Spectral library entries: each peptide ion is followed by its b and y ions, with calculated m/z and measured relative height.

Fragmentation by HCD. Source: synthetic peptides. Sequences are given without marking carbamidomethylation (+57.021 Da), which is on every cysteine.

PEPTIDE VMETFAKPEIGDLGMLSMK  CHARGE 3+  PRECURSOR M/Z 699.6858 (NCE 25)
(147.11 83) (y1)
(231.12 397) (b2)
(360.16 119) (b3)
(365.19 34) (y3)
(390.21 30) (y7^2)
(461.21 43) (b4)
(478.27 25) (y4)
(608.27 30) (b5)
(609.31 61) (y5)
(645.83 86) (y12^2)
(659.82 24) (b12^2)
(666.33 217) (y6)
(679.31 44) (b6)
(709.87 73) (y13^2)
(745.39 165) (y14^2)
(779.42 74) (y7)
(818.93 240) (y15^2)
(869.45 420) (y16^2)
(894.44 54) (y8)
(933.97 999) (y17^2)
(951.46 114) (y9)
(999.49 208) (y18^2)
(1033.50 41) (b9)
(1064.55 30) (y10)
(1290.64 150) (y12)

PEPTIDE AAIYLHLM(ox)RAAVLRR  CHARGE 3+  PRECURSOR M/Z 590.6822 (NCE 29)
(143.08 224) (b2)
(175.12 999) (y1)
(256.17 489) (b3)
(419.23 169) (b4)
(494.80 116) (y8^2)
(551.34 174) (y9^2)
(614.34 95) (b11^2)
(619.87 565) (y10^2)
(676.41 455) (y11^2)
(757.94 667) (y12^2)
(798.46 278) (b14^2)
(814.48 265) (y13^2)

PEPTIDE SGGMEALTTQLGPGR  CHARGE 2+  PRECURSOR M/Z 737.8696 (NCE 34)
(145.06 27) (b2)
(175.12 217) (y1)
(202.08 448) (b3)
(329.19 205) (y3)
(333.12 65) (b4)
(386.21 473) (y4)
(462.17 128) (b5)
(499.30 171) (y5)
(533.20 63) (b6)
(627.36 125) (y6)
(728.40 439) (y7)
(829.45 999) (y8)
(942.54 788) (y9)
(1013.57 678) (y10)
(1142.62 411) (y11)

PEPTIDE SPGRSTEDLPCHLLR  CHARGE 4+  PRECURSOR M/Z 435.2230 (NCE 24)
(175.12 40) (y1)
(185.09 72) (b2)
(265.81 11) (y6^3)
(269.68 53) (y4^2)
(288.20 75) (y2)
(293.65 12) (b6^2)
(349.69 12) (y5^2)
(358.17 34) (b7^2)
(398.21 563) (b4)
(398.22 563) (y6^2)
(401.29 142) (y3)
(415.69 64) (b8^2)
(454.76 292) (y7^2)
(472.23 21) (b9^2)
(499.59 10) (y12^3)
(512.27 116) (y8^2)
(518.60 999) (y13^3)
(520.75 8) (b10^2)
(538.35 144) (y4)
(550.95 824) (y14^3)
(576.80 50) (y9^2)
(586.29 13) (b6)
(627.32 9) (y10^2)
(698.38 75) (y5)
(795.43 191) (y6)
(830.36 46) (b8)
(943.45 32) (b9)

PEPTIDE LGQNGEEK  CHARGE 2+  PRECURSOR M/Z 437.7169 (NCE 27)
(147.11 20) (y1)
(171.11 239) (b2)
(352.66 181) (y6^2)
(381.17 10) (y7^2)
(704.32 341) (y6)
(761.34 999) (y7)

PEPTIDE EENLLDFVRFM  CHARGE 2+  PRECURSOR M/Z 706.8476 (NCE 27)
(150.06 29) (y1)
(259.09 108) (b2)
(297.13 73) (y2)
(373.14 277) (b3)
(453.23 283) (y3)
(486.22 171) (b4)
(552.30 165) (y4)
(558.79 25) (b9^2)
(577.80 26) (y9^2)
(599.30 41) (b5)
(699.36 301) (y5)
(814.39 999) (y6)
(861.40 33) (b7)
(927.48 792) (y7)
(1040.56 162) (y8)
(1116.57 86) (b9)
(1154.60 176) (y9)

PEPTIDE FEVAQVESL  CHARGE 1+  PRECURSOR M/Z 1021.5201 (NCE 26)
(219.13 47) (y2)
(277.12 296) (b2)
(376.19 489) (b3)
(447.22 320) (b4)
(575.28 999) (b5)
(646.34 332) (y6)
(674.35 884) (b6)
(745.41 61) (y7)
(803.39 412) (b7)
(890.43 208) (b8)

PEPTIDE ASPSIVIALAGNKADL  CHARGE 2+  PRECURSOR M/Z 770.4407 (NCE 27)
(132.10 124) (y1)
(159.08 140) (b2)
(247.13 380) (y2)
(256.13 41) (b3)
(318.17 41) (y3)
(343.16 185) (b4)
(446.26 180) (y4)
(456.25 287) (b5)
(555.31 710) (b6)
(560.30 144) (y5)
(611.86 46) (b13^2)
(617.33 999) (y6)
(647.38 21) (b14^2)
(668.40 350) (b7)
(688.36 896) (y7)
(691.41 642) (y14^2)
(704.89 73) (b15^2)
(734.92 13) (y15^2)
(739.43 419) (b8)
(801.45 717) (y8)
(852.52 227) (b9)
(872.48 961) (y9)
(923.56 146) (b10)
(980.58 25) (b11)
(985.57 846) (y10)
(1084.64 724) (y11)
(1094.62 23) (b12)
(1197.72 122) (y12)
(1222.72 30) (b13)
(1284.75 86) (y13)
(1293.75 156) (b14)
(1381.80 79) (y14)
(1408.78 71) (b15)

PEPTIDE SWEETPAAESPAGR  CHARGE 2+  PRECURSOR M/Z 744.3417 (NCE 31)
(175.12 18) (y1)
(232.14 9) (y2)
(274.12 313) (b2)
(303.18 5) (y3)
(400.23 73) (y4)
(403.16 104) (b3)
(428.22 72) (y9^2)
(478.74 14) (y10^2)
(487.26 152) (y5)
(532.20 40) (b4)
(616.30 67) (y6)
(633.25 25) (b5)
(687.34 87) (y7)
(758.38 60) (y8)
(801.34 3) (b7)
(855.43 999) (y9)
(872.38 5) (b8)
(956.48 180) (y10)
(1085.52 160) (y11)
(1214.56 156) (y12)

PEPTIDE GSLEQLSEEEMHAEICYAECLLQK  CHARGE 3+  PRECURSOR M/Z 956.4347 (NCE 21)
(145.06 17) (b2)
(147.11 126) (y1)
(258.14 92) (b3)
(275.17 128) (y2)
(387.19 204) (b4)
(388.26 103) (y3)
(501.34 39) (y4)
(512.76 26) (y8^2)
(515.25 149) (b5)
(592.78 125) (y9^2)
(628.33 342) (b6)
(649.32 72) (y10^2)
(661.37 121) (y5)
(685.80 12) (b12^2)
(713.84 20) (y11^2)
(715.36 84) (b7)
(721.32 21) (b13^2)
(749.36 12) (y12^2)
(785.84 253) (b14^2)
(790.41 181) (y6)
(817.89 72) (y13^2)
(842.38 191) (b15^2)
(844.40 43) (b8)
(861.45 221) (y7)
(883.41 85) (y14^2)
(922.40 142) (b16^2)
(947.93 135) (y15^2)
(973.45 34) (b9)
(1003.93 114) (b17^2)
(1012.45 197) (y16^2)
(1024.51 167) (y8)
(1039.45 131) (b18^2)
(1076.97 248) (y17^2)
(1102.49 27) (b10)
(1103.97 73) (b19^2)
(1120.49 999) (y18^2)
(1177.03 562) (y19^2)
(1184.54 263) (y9)
(1233.53 84) (b11)
(1241.06 453) (y20^2)
(1297.07 91) (b22^2)
(1305.58 164) (y21^2)
(1361.10 99) (b23^2)
(1362.12 116) (y22^2)
(1370.59 10) (b12)
(1426.67 20) (y11)
(1497.71 13) (y12)
(1570.67 48) (b14)
(1683.75 48) (b15)

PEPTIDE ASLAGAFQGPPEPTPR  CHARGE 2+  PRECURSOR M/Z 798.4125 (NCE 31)
(159.08 33) (b2)
(175.12 115) (y1)
(272.16 210) (b3)
(343.20 45) (b4)
(400.22 69) (b5)
(470.27 397) (y4)
(471.26 72) (b6)
(563.29 24) (y10^2)
(618.32 36) (b7)
(696.37 82) (y6)
(793.42 723) (y7)
(803.40 29) (b9)
(850.44 999) (y8)
(978.50 492) (y9)
(1125.57 564) (y10)
(1196.61 165) (y11)
(1253.63 509) (y12)
(1324.65 157) (b14)
(1324.66 157) (y13)

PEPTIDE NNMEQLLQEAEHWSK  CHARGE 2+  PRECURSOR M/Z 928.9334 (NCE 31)
(147.11 62) (y1)
(229.09 999) (b2)
(234.14 218) (y2)
(360.13 443) (b3)
(420.22 311) (y3)
(489.18 300) (b4)
(557.28 403) (y4)
(564.28 10) (y9^2)
(617.23 184) (b5)
(684.85 41) (y11^2)
(686.33 191) (y5)
(730.32 225) (b6)
(749.37 50) (y12^2)
(757.36 329) (y6)
(814.89 142) (y13^2)
(843.40 76) (b7)
(871.91 47) (y14^2)
(886.41 399) (y7)
(971.46 16) (b8)
(1014.46 491) (y8)
(1100.50 17) (b9)
(1127.55 822) (y9)
(1240.63 476) (y10)
(1368.69 243) (y11)
(1437.64 32) (b12)
(1497.73 272) (y12)
(1623.72 14) (b13)
(1628.77 71) (y13)
(1710.75 12) (b14)

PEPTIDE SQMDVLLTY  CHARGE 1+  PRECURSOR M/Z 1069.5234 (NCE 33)
(182.08 33) (y1)
(216.10 999) (b2)
(283.13 161) (y2)
(347.14 185) (b3)
(396.21 14) (y3)
(462.17 864) (b4)
(561.23 427) (b5)
(674.32 235) (b6)
(787.40 39) (b7)
(888.45 17) (b8)

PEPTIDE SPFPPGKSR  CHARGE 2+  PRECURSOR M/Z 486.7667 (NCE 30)
(175.12 209) (y1)
(185.09 324) (b2)
(272.66 37) (y5^2)
(321.19 907) (y6^2)
(332.16 140) (b3)
(394.72 135) (y7^2)
(429.21 39) (b4)
(443.25 34) (y8^2)
(447.27 31) (y4)
(544.32 484) (y5)
(641.37 999) (y6)
(788.44 276) (y7)